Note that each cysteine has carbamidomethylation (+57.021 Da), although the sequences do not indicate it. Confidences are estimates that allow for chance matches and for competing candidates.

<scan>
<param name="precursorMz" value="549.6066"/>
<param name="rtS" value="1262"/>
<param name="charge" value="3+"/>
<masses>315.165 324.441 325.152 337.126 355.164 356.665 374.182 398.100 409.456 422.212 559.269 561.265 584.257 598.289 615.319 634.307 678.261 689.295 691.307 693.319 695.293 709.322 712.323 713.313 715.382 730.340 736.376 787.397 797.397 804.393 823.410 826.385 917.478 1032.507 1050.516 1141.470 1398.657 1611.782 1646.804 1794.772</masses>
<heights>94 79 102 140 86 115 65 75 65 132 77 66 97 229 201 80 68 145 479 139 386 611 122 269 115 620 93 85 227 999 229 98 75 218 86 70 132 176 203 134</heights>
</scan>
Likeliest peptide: [Gln->pyro-Glu]-QKETQDLLNSCTVK (low)
Fragment annotation:
804.393  y7-NH3
691.307  y6-NH3
695.293  b6-H2O
713.313  b6
598.289  b5
1032.507  y9-NH3
1646.804  prec
826.385  b7
315.165  internal LNS
917.478  y8-NH3

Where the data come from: Sampled organism(s): Flavobacterium johnsoniae. Protease for the digest: trypsin. Mass spectrometer used: timsTOF Pro.